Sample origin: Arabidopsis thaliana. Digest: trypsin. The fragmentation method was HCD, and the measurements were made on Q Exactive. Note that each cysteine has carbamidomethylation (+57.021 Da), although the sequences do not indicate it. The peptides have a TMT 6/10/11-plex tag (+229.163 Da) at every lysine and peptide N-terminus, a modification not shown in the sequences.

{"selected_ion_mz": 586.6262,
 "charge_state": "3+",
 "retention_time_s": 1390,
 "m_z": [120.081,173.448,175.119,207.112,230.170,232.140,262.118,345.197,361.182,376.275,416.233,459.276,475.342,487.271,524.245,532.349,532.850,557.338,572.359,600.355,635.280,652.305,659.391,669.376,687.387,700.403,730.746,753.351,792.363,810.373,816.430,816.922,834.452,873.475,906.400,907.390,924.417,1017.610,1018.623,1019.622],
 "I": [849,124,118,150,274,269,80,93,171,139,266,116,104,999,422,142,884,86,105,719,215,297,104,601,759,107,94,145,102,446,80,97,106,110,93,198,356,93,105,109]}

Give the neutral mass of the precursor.
Taking the proton mass 1.00728 off the m/z and then multiplying by 3 gives 1756.857 Da.

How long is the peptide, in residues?
It has 14 residues.

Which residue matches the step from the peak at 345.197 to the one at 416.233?
Spacing 71.036 -> alanine (A), residue mass 71.037.

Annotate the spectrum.
175.12 = y1+ +R, 232.14 = y2+ +G, 361.18 = y3+ +E, 524.25 = y4+ +Y, 652.31 = y5+ +Q, 753.35 = y6+ +T, 810.37 = y7+ +G, 924.42 = y8+ +N, 345.20 = b1+ +D, 416.23 = b2+ +A, 487.27 = b3+ +A, 600.36 = b4+ +L, 687.39 = b5+ +S, 834.45 = b6+ +F, 635.28 = y5-NH3+, 792.36 = y7-H2O+, 906.40 = y8-H2O+, 907.39 = y8-NH3+, 669.38 = b5-H2O+, 459.28 = a3+, 572.36 = a4+, 659.39 = a5+, 262.12 = int(FN), 120.08 = Imm-F, 230.17 = tag ion

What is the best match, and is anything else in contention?
DAALSFNGTQYEGR
Estimated probability: 0.99

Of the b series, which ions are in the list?
b1, b2, b3, b4, b5 and b6.

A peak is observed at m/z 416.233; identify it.
Ion: b2+. m/z: 416.233. Corresponds to the first 2 residues (DA), charge 1+.